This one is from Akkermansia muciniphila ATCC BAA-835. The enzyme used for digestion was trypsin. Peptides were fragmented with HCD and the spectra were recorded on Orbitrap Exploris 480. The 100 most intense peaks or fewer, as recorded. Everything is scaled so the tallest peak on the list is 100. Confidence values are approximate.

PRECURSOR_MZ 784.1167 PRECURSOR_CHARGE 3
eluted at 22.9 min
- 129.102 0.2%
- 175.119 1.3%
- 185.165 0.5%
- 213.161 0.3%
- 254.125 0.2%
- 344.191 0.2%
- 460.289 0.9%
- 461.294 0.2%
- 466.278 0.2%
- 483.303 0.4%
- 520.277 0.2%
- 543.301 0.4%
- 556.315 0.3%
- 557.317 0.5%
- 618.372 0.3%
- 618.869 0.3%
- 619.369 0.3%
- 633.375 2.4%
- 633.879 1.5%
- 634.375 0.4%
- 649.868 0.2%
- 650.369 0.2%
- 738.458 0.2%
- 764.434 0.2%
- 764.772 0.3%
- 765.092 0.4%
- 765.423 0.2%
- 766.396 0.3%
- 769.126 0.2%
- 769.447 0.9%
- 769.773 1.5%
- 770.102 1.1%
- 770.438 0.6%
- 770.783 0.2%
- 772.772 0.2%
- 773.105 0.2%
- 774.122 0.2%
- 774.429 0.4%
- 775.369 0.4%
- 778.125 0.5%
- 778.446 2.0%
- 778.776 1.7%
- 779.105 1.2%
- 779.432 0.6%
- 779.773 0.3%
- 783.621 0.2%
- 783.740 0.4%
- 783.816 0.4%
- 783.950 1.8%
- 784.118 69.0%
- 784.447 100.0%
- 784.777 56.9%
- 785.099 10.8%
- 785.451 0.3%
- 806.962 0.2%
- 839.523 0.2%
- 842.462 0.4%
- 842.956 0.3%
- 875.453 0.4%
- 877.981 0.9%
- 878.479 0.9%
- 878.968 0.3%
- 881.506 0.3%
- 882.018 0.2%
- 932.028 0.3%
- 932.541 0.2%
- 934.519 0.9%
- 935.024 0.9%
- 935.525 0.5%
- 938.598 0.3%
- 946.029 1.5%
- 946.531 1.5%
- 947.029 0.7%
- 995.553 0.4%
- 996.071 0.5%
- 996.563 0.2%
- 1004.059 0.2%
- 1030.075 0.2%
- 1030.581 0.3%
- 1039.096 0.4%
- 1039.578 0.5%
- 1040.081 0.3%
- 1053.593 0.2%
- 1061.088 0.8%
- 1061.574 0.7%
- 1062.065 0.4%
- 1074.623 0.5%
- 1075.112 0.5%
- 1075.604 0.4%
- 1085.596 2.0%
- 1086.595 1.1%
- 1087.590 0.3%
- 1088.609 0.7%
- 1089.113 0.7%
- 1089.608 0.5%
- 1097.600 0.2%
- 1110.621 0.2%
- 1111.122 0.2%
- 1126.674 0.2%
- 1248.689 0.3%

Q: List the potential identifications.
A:
- IVNRIAATVNGRPITANEVSVR, 0.99

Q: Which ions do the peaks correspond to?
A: [(784.447, "precursor(3+) isotope"), (784.118, "precursor(3+)"), (784.777, "precursor(3+) 2nd isotope"), (633.375, "b12(2+)"), (778.446, "precursor-17(3+)"), (1085.596, "y10"), (778.776, "precursor-17(3+) isotope"), (946.029, "b18(2+)"), (633.879, "b12(2+) isotope"), (946.531, "b18(2+) isotope"), (175.119, "y1"), (779.105, "precursor-17(3+) 2nd isotope"), (1086.595, "y10 isotope"), (877.981, "y17(2+)"), (934.519, "y18(2+)"), (878.479, "y17(2+) isotope"), (935.024, "y18(2+) isotope"), (460.289, "y4"), (1061.088, "y20-17(2+)"), (1089.113, "b21(2+) isotope"), (947.029, "b18(2+) 2nd isotope"), (1088.609, "b21(2+)"), (778.125, "precursor-18(3+)"), (185.165, "a2"), (1089.608, "b21(2+) 2nd isotope"), (935.525, "y18(2+) 2nd isotope"), (1039.096, "b20(2+)"), (842.462, "y16(2+)"), (543.301, "y10(2+)"), (634.375, "b12(2+) 2nd isotope"), (875.453, "y8"), (995.553, "b19(2+)"), (483.303, "b4"), (842.956, "y16(2+) isotope"), (881.506, "b17(2+)"), (1087.590, "y10 2nd isotope"), (213.161, "b2"), (1030.581, "b20-18(2+) isotope"), (466.278, "b4-17"), (344.191, "y3-17"), (649.868, "y12(2+)"), (839.523, "b8"), (1004.059, "y19-17(2+)"), (1030.075, "b20-18(2+)"), (1110.621, "y21-17(2+)"), (650.369, "y12(2+) isotope"), (461.294, "y4 isotope"), (738.458, "b7"), (1111.122, "y21-17(2+) isotope")]

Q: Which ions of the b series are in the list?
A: b2, b4, b7, b8, b12, b17, b18, b19, b20 and b21.

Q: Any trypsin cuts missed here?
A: The chain stayed uncut after R4, which makes 1.

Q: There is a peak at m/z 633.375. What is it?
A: Ion b12(2+) is the peak at m/z 633.375: the first 12 residues (IVNRIAATVNGR), charge 2+.

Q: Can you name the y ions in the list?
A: y1, y4, y8, y10, y12, y16, y17 and y18.